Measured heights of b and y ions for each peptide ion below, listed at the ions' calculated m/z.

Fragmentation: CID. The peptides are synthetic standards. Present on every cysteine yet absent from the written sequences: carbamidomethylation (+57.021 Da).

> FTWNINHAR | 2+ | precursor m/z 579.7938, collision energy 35
1) MZ=175.12, intensity=71, label=y1
2) MZ=246.16, intensity=117, label=y2
3) MZ=249.12, intensity=66, label=b2
4) MZ=249.13, intensity=66, label=y4(2+)
5) MZ=362.70, intensity=20, label=y6(2+)
6) MZ=383.21, intensity=150, label=y3
7) MZ=435.20, intensity=28, label=b3
8) MZ=455.74, intensity=1000, label=y7(2+)
9) MZ=457.22, intensity=29, label=b7(2+)
10) MZ=497.26, intensity=669, label=y4
11) MZ=506.26, intensity=291, label=y8(2+)
12) MZ=549.25, intensity=238, label=b4
13) MZ=610.34, intensity=285, label=y5
14) MZ=662.33, intensity=80, label=b5
15) MZ=724.38, intensity=447, label=y6
16) MZ=776.37, intensity=16, label=b6
17) MZ=910.46, intensity=385, label=y7
18) MZ=913.43, intensity=71, label=b7
19) MZ=984.47, intensity=60, label=b8
20) MZ=1011.51, intensity=19, label=y8

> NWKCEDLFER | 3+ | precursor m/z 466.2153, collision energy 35
1) MZ=175.12, intensity=44, label=y1
2) MZ=215.12, intensity=1, label=b3(2+)
3) MZ=226.12, intensity=65, label=y3(2+)
4) MZ=282.66, intensity=157, label=y4(2+)
5) MZ=295.13, intensity=6, label=b4(2+)
6) MZ=301.13, intensity=177, label=b2
7) MZ=304.16, intensity=233, label=y2
8) MZ=340.17, intensity=16, label=y5(2+)
9) MZ=359.65, intensity=53, label=b5(2+)
10) MZ=417.17, intensity=235, label=b6(2+)
11) MZ=429.22, intensity=9, label=b3
12) MZ=451.23, intensity=1000, label=y3
13) MZ=473.71, intensity=60, label=b7(2+)
14) MZ=484.71, intensity=42, label=y7(2+)
15) MZ=547.24, intensity=50, label=b8(2+)
16) MZ=548.76, intensity=754, label=y8(2+)
17) MZ=564.31, intensity=216, label=y4
18) MZ=589.26, intensity=19, label=b4
19) MZ=611.76, intensity=19, label=b9(2+)
20) MZ=641.80, intensity=251, label=y9(2+)
21) MZ=679.34, intensity=84, label=y5
22) MZ=718.30, intensity=68, label=b5
23) MZ=808.38, intensity=10, label=y6
24) MZ=833.32, intensity=107, label=b6
25) MZ=946.41, intensity=28, label=b7
26) MZ=968.41, intensity=18, label=y7
27) MZ=1093.48, intensity=1, label=b8
28) MZ=1096.51, intensity=1, label=y8
29) MZ=1282.59, intensity=1, label=y9

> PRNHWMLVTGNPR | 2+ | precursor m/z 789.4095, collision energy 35
1) MZ=254.16, intensity=241, label=b2
2) MZ=272.17, intensity=222, label=y2
3) MZ=322.18, intensity=17, label=y6(2+)
4) MZ=368.20, intensity=118, label=b3
5) MZ=378.72, intensity=8, label=y7(2+)
6) MZ=386.21, intensity=79, label=y3
7) MZ=411.70, intensity=35, label=b6(2+)
8) MZ=443.24, intensity=210, label=y4
9) MZ=444.24, intensity=59, label=y8(2+)
10) MZ=468.24, intensity=180, label=b7(2+)
11) MZ=505.26, intensity=182, label=b4
12) MZ=517.77, intensity=141, label=b8(2+)
13) MZ=537.28, intensity=18, label=y9(2+)
14) MZ=544.28, intensity=507, label=y5
15) MZ=568.30, intensity=36, label=b9(2+)
16) MZ=605.81, intensity=90, label=y10(2+)
17) MZ=643.35, intensity=538, label=y6
18) MZ=653.83, intensity=307, label=b11(2+)
19) MZ=662.83, intensity=147, label=y11(2+)
20) MZ=691.34, intensity=208, label=b5
21) MZ=702.35, intensity=148, label=b12(2+)
22) MZ=740.88, intensity=171, label=y12(2+)
23) MZ=756.44, intensity=545, label=y7
24) MZ=822.38, intensity=225, label=b6
25) MZ=887.48, intensity=789, label=y8
26) MZ=935.47, intensity=282, label=b7
27) MZ=1034.54, intensity=459, label=b8
28) MZ=1073.56, intensity=804, label=y9
29) MZ=1135.58, intensity=81, label=b9
30) MZ=1192.60, intensity=155, label=b10
31) MZ=1210.61, intensity=706, label=y10
32) MZ=1306.65, intensity=789, label=b11
33) MZ=1324.66, intensity=1000, label=y11
34) MZ=1403.70, intensity=150, label=b12
35) MZ=1480.76, intensity=1, label=y12

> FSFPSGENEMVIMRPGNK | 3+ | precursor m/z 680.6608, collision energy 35
1) MZ=208.12, intensity=1, label=y4(2+)
2) MZ=235.11, intensity=13, label=b2
3) MZ=261.16, intensity=3, label=y2
4) MZ=286.17, intensity=1, label=y5(2+)
5) MZ=318.18, intensity=1, label=y3
6) MZ=382.18, intensity=13, label=b3
7) MZ=408.23, intensity=2, label=y7(2+)
8) MZ=415.23, intensity=7, label=y4
9) MZ=479.23, intensity=7, label=b4
10) MZ=523.29, intensity=4, label=y9(2+)
11) MZ=566.26, intensity=9, label=b5
12) MZ=571.33, intensity=8, label=y5
13) MZ=587.81, intensity=11, label=y10(2+)
14) MZ=623.28, intensity=6, label=b6
15) MZ=644.83, intensity=22, label=y11(2+)
16) MZ=702.37, intensity=6, label=y6
17) MZ=709.35, intensity=8, label=y12(2+)
18) MZ=737.86, intensity=13, label=y13(2+)
19) MZ=752.33, intensity=3, label=b7
20) MZ=781.38, intensity=58, label=y14(2+)
21) MZ=813.38, intensity=4, label=b14(2+)
22) MZ=815.46, intensity=6, label=y7
23) MZ=829.90, intensity=1000, label=y15(2+)
24) MZ=861.90, intensity=4, label=b15(2+)
25) MZ=866.37, intensity=3, label=b8
26) MZ=890.41, intensity=8, label=b16(2+)
27) MZ=903.44, intensity=244, label=y16(2+)
28) MZ=914.52, intensity=6, label=y8
29) MZ=946.95, intensity=73, label=y17(2+)
30) MZ=947.43, intensity=73, label=b17(2+)
31) MZ=995.41, intensity=1, label=b9
32) MZ=1045.56, intensity=2, label=y9
33) MZ=1126.45, intensity=1, label=b10
34) MZ=1225.52, intensity=1, label=b11

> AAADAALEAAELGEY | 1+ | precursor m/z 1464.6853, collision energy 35
1) MZ=471.22, intensity=9, label=b6
2) MZ=481.23, intensity=3, label=y4
3) MZ=584.30, intensity=27, label=b7
4) MZ=610.27, intensity=9, label=y5
5) MZ=681.31, intensity=9, label=y6
6) MZ=713.35, intensity=159, label=b8
7) MZ=752.35, intensity=24, label=y7
8) MZ=784.38, intensity=278, label=b9
9) MZ=855.42, intensity=275, label=b10
10) MZ=881.39, intensity=44, label=y8
11) MZ=984.46, intensity=660, label=b11
12) MZ=994.47, intensity=37, label=y9
13) MZ=1065.51, intensity=34, label=y10
14) MZ=1097.55, intensity=996, label=b12
15) MZ=1136.55, intensity=105, label=y11
16) MZ=1154.57, intensity=419, label=b13
17) MZ=1251.57, intensity=4, label=y12
18) MZ=1283.61, intensity=1000, label=b14
19) MZ=1322.61, intensity=8, label=y13
20) MZ=1393.65, intensity=1, label=y14

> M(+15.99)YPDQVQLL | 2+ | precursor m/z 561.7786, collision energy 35
1) MZ=245.19, intensity=643, label=y2
2) MZ=311.11, intensity=31, label=b2
3) MZ=373.24, intensity=310, label=y3
4) MZ=408.16, intensity=232, label=b3
5) MZ=472.31, intensity=335, label=y4
6) MZ=523.19, intensity=70, label=b4
7) MZ=651.24, intensity=342, label=b5
8) MZ=750.31, intensity=503, label=b6
9) MZ=812.45, intensity=10, label=y7
10) MZ=878.37, intensity=1000, label=b7
11) MZ=975.51, intensity=263, label=y8
12) MZ=991.46, intensity=404, label=b8

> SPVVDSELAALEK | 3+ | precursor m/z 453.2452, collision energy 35
1) MZ=147.11, intensity=50, label=y1
2) MZ=185.09, intensity=63, label=b2
3) MZ=195.12, intensity=13, label=y3(2+)
4) MZ=230.64, intensity=103, label=y4(2+)
5) MZ=266.16, intensity=392, label=y5(2+)
6) MZ=276.16, intensity=83, label=y2
7) MZ=284.16, intensity=34, label=b3
8) MZ=322.70, intensity=245, label=y6(2+)
9) MZ=383.23, intensity=65, label=b4
10) MZ=387.22, intensity=251, label=y7(2+)
11) MZ=389.24, intensity=426, label=y3
12) MZ=430.74, intensity=223, label=y8(2+)
13) MZ=460.28, intensity=755, label=y4
14) MZ=488.25, intensity=24, label=y9(2+)
15) MZ=498.26, intensity=25, label=b5
16) MZ=531.31, intensity=1000, label=y5
17) MZ=587.32, intensity=100, label=y11(2+)
18) MZ=635.85, intensity=56, label=y12(2+)
19) MZ=644.40, intensity=333, label=y6
20) MZ=714.33, intensity=266, label=b7
21) MZ=773.44, intensity=22, label=y7
22) MZ=827.41, intensity=71, label=b8
23) MZ=898.45, intensity=7, label=b9

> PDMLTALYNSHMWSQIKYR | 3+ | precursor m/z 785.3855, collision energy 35
1) MZ=290.18, intensity=2, label=y4(2+)
2) MZ=338.18, intensity=18, label=y2
3) MZ=344.13, intensity=108, label=b3
4) MZ=354.21, intensity=4, label=y5(2+)
5) MZ=397.73, intensity=8, label=y6(2+)
6) MZ=457.21, intensity=60, label=b4
7) MZ=466.28, intensity=24, label=y3
8) MZ=490.77, intensity=6, label=y7(2+)
9) MZ=556.29, intensity=16, label=y8(2+)
10) MZ=558.26, intensity=38, label=b5
11) MZ=579.36, intensity=21, label=y4
12) MZ=622.29, intensity=21, label=b11(2+)
13) MZ=624.82, intensity=25, label=y9(2+)
14) MZ=629.30, intensity=42, label=b6
15) MZ=668.33, intensity=46, label=y10(2+)
16) MZ=687.81, intensity=15, label=b12(2+)
17) MZ=707.42, intensity=16, label=y5
18) MZ=725.36, intensity=109, label=y11(2+)
19) MZ=742.38, intensity=61, label=b7
20) MZ=794.45, intensity=38, label=y6
21) MZ=806.89, intensity=323, label=y12(2+)
22) MZ=824.37, intensity=8, label=b14(2+)
23) MZ=863.43, intensity=343, label=y13(2+)
24) MZ=888.40, intensity=14, label=b15(2+)
25) MZ=898.95, intensity=463, label=y14(2+)
26) MZ=905.44, intensity=13, label=b8
27) MZ=944.94, intensity=10, label=b16(2+)
28) MZ=949.47, intensity=1000, label=y15(2+)
29) MZ=980.53, intensity=60, label=y7
30) MZ=1006.01, intensity=366, label=y16(2+)
31) MZ=1008.99, intensity=8, label=b17(2+)
32) MZ=1019.49, intensity=7, label=b9
33) MZ=1071.53, intensity=400, label=y17(2+)
34) MZ=1106.52, intensity=14, label=b10
35) MZ=1111.57, intensity=23, label=y8
36) MZ=1129.05, intensity=163, label=y18(2+)
37) MZ=1243.58, intensity=5, label=b11
38) MZ=1248.63, intensity=15, label=y9
39) MZ=1335.66, intensity=3, label=y10
40) MZ=1374.62, intensity=3, label=b12
41) MZ=1449.71, intensity=5, label=y11
42) MZ=1560.70, intensity=3, label=b13
43) MZ=1612.77, intensity=1, label=y12
44) MZ=1647.73, intensity=1, label=b14
45) MZ=1725.85, intensity=1, label=y13
46) MZ=1775.79, intensity=1, label=b15
47) MZ=1888.87, intensity=1, label=b16

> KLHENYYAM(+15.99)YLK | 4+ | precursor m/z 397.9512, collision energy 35
1) MZ=127.09, intensity=1, label=b3(3+)
2) MZ=130.60, intensity=3, label=y2(2+)
3) MZ=147.11, intensity=52, label=y1
4) MZ=170.10, intensity=2, label=b4(3+)
5) MZ=190.13, intensity=1, label=b3(2+)
6) MZ=208.12, intensity=2, label=b5(3+)
7) MZ=212.13, intensity=31, label=y3(2+)
8) MZ=242.19, intensity=28, label=b2
9) MZ=260.20, intensity=68, label=y2
10) MZ=285.65, intensity=60, label=y4(2+)
11) MZ=316.82, intensity=17, label=b7(3+)
12) MZ=321.17, intensity=52, label=y5(2+)
13) MZ=340.50, intensity=103, label=b8(3+)
14) MZ=379.25, intensity=223, label=b3
15) MZ=389.51, intensity=1000, label=b9(3+)
16) MZ=393.20, intensity=27, label=b6(2+)
17) MZ=423.26, intensity=450, label=y3
18) MZ=443.87, intensity=29, label=b10(3+)
19) MZ=449.87, intensity=16, label=y10(3+)
20) MZ=474.73, intensity=380, label=b7(2+)
21) MZ=481.56, intensity=35, label=b11(3+)
22) MZ=484.23, intensity=23, label=y7(2+)
23) MZ=487.57, intensity=288, label=y11(3+)
24) MZ=510.25, intensity=513, label=b8(2+)
25) MZ=541.25, intensity=6, label=y8(2+)
26) MZ=570.30, intensity=279, label=y4
27) MZ=583.77, intensity=156, label=b9(2+)
28) MZ=622.33, intensity=13, label=b5
29) MZ=641.33, intensity=53, label=y5
30) MZ=665.30, intensity=129, label=b10(2+)
31) MZ=804.40, intensity=2, label=y6
32) MZ=948.46, intensity=1, label=b7
33) MZ=1019.49, intensity=1, label=b8

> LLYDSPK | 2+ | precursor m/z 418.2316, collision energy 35
1) MZ=147.11, intensity=2, label=y1
2) MZ=223.62, intensity=1, label=y4(2+)
3) MZ=227.18, intensity=427, label=b2
4) MZ=244.17, intensity=6, label=y2
5) MZ=305.15, intensity=13, label=y5(2+)
6) MZ=331.20, intensity=34, label=y3
7) MZ=361.69, intensity=9, label=y6(2+)
8) MZ=390.24, intensity=26, label=b3
9) MZ=446.22, intensity=75, label=y4
10) MZ=505.27, intensity=20, label=b4
11) MZ=592.30, intensity=9, label=b5
12) MZ=609.29, intensity=1000, label=y5
13) MZ=689.35, intensity=1, label=b6
14) MZ=722.37, intensity=98, label=y6

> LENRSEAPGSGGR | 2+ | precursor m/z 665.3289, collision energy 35
1) MZ=232.14, intensity=3, label=y2
2) MZ=243.13, intensity=12, label=b2
3) MZ=289.16, intensity=14, label=y3
4) MZ=357.18, intensity=3, label=b3
5) MZ=365.18, intensity=8, label=b6(2+)
6) MZ=376.19, intensity=20, label=y4
7) MZ=409.19, intensity=3, label=y9(2+)
8) MZ=433.22, intensity=38, label=y5
9) MZ=449.22, intensity=1, label=b8(2+)
10) MZ=487.24, intensity=74, label=y10(2+)
11) MZ=513.28, intensity=152, label=b4
12) MZ=530.27, intensity=357, label=y6
13) MZ=544.27, intensity=1000, label=y11(2+)
14) MZ=578.27, intensity=14, label=b12(2+)
15) MZ=600.31, intensity=39, label=b5
16) MZ=601.31, intensity=557, label=y7
17) MZ=608.79, intensity=84, label=y12(2+)
18) MZ=729.35, intensity=367, label=b6
19) MZ=730.35, intensity=212, label=y8
20) MZ=800.39, intensity=291, label=b7
21) MZ=817.38, intensity=236, label=y9
22) MZ=897.44, intensity=17, label=b8
23) MZ=954.46, intensity=31, label=b9
24) MZ=973.48, intensity=3, label=y10
25) MZ=1041.50, intensity=30, label=b10
26) MZ=1098.52, intensity=13, label=b11
27) MZ=1155.54, intensity=49, label=b12
28) MZ=1216.57, intensity=1, label=y12